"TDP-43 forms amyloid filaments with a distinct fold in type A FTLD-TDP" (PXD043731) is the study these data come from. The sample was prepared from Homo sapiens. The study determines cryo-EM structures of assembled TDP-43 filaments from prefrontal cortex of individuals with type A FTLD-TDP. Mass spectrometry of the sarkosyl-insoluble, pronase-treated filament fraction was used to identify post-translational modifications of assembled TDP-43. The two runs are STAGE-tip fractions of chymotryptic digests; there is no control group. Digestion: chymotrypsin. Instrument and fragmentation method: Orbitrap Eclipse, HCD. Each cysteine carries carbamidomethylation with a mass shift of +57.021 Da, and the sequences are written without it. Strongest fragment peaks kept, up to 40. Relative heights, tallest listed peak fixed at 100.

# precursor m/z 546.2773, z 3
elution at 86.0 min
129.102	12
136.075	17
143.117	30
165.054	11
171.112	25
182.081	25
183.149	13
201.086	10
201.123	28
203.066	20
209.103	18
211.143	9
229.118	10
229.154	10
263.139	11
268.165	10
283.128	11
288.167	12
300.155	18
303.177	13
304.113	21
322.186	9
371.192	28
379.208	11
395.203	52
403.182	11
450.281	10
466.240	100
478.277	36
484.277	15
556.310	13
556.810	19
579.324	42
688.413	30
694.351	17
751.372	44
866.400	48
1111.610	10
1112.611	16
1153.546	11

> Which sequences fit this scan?
AVEALSSLDGDLAGRY (confidence 99%)

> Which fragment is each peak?
y4	466.24
y3	395.20
y8	866.40
y7	751.37
y5	579.32
a2	143.12
b4	371.19
internal LS	201.12
y1	182.08
b2	171.11
b3	300.16
imm Y	136.08
y6	694.35
b5	484.28
y11	1153.55
internal SSLD	403.18
internal EA	201.09
internal VE	229.12

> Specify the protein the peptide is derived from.
Creatine kinase B-type (CKB, P12277), residues 158 to 173.

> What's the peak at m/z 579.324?
That's y5 at m/z 579.324, in other words the last 5 residues (LAGRY), charge 1+.